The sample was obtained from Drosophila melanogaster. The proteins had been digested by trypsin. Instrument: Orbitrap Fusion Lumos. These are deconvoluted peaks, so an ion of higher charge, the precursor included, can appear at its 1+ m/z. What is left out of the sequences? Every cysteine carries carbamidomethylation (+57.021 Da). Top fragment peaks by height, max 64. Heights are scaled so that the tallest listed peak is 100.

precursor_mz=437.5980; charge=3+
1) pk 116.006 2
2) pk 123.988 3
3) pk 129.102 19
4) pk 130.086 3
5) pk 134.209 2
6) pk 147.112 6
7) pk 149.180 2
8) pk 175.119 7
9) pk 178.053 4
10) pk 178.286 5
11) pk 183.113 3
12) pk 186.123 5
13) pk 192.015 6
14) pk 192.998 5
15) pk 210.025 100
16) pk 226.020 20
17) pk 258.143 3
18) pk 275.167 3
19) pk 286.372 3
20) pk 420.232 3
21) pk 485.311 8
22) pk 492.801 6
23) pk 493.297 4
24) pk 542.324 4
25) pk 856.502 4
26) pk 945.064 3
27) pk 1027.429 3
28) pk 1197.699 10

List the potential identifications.
1. INVKNEKPLQK, high

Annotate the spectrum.
129.102 = y1-H2O, 130.086 = y1-NH3, 147.112 = y1, 258.143 = y2-NH3, 275.167 = y2, 420.232 = y7-NH3++, 485.311 = y4, 492.801 = y8++, 542.324 = y9++, 856.502 = y7, 1197.699 = y10

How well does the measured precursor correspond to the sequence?
Expected m/z 437.5979; deviation +0.3 ppm.